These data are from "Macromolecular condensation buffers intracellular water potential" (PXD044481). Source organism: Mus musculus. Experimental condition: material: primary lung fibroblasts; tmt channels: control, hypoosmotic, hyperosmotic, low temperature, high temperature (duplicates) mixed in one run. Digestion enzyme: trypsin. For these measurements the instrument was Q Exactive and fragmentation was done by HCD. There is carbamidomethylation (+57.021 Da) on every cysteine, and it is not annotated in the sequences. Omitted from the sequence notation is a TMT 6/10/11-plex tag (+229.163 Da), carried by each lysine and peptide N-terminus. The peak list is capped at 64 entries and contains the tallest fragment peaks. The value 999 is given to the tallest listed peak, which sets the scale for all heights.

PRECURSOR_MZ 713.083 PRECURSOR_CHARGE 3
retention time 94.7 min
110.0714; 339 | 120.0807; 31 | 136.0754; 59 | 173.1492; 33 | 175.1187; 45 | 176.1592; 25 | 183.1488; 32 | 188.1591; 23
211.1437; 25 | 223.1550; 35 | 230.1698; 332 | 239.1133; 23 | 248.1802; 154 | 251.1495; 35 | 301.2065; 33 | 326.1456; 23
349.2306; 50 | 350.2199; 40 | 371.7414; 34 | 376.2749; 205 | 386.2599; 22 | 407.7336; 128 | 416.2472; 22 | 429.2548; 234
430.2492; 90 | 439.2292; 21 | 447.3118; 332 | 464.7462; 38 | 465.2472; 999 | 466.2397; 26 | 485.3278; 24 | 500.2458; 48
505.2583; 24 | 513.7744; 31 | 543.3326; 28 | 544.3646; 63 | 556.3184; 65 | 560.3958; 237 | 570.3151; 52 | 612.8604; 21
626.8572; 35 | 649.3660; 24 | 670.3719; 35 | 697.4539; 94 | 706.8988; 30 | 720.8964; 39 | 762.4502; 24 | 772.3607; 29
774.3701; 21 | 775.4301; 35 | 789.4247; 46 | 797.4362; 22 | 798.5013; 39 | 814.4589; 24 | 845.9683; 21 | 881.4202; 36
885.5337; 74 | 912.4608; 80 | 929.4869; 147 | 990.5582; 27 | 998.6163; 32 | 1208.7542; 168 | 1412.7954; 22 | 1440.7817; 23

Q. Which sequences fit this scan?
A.
1) AELRDDPIISTHLAK: 0.99

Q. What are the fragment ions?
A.
b6++ 465.25
imm H 110.07
y2 447.31
cleaved tag 230.17
y3 560.40
y1 376.27
y9 1208.75
b6 929.49
b5++ 407.73
y4 697.45
b2 430.25
b6-NH3 912.46
y6 885.53
b8++ 570.32
y4++ 349.23
LRDD internal 500.25
b12++ 789.42
b4++ 350.22
y5 798.50
b11++ 720.90
HL-CO internal 223.16
b10++ 670.37
HL internal 251.15
b9++ 626.86
b1 301.21
PI-CO internal 183.15
y7 998.62
b7++ 513.77
b3 543.33
PI internal 211.14
b7-NH3++ 505.26
b5 814.46
PIISTH internal 649.37
STH internal 326.15
b11 1440.78
TH internal 239.11
a11 1412.80
b5-NH3 797.44
b13++ 845.97
ISTH internal 439.23

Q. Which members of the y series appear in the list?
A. y1, y2, y3, y4, y5, y6, y7 and y9.

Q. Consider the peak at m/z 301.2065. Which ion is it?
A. At m/z 301.2065: b1, corresponding to the first residue (A), charge 1+.